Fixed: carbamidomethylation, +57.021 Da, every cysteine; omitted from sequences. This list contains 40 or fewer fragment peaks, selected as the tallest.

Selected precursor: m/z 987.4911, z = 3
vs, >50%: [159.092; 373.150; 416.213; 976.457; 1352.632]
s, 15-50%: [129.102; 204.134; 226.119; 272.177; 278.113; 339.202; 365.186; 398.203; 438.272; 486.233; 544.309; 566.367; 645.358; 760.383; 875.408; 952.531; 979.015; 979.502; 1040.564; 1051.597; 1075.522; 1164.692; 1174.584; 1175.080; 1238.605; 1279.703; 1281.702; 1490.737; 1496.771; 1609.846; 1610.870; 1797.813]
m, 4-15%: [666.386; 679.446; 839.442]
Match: GEWIKPGAIVIDCGINYVTDDTKPNGK (strong, 90%)
Mods: only the fixed ones
Error: -7.9 ppm
Share of listed intensity explained: 45%
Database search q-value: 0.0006
Protein match: C-1-tetrahydrofolate synthase, cytoplasmic (MTHFD1, A4FUD0)
Position in protein: 224-250
Species: Bos taurus
Fragment ions:
* 129.102 = y_1-H2O
* 159.092 = imm W
* 204.134 = y_2
* 226.119 = int PGA
* 339.202 = int PGAI
* 373.150 = b_3
* 398.203 = y_4-NH3
* 438.272 = int PGAIV
* 486.233 = b_4
* 839.442 = b_8
* 952.531 = b_9
* 1051.597 = b_10
* 1164.692 = b_11
* 1279.703 = b_12
* 1496.771 = b_14
* 1609.846 = b_15

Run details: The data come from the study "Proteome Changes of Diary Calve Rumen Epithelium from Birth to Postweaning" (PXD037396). Organism(s): Bos taurus. The sample: strain: Holstein; material: rumen epithelium. Peptides were produced with trypsin as the protease. Instrument used: Q Exactive HF. Fragmentation used: HCD.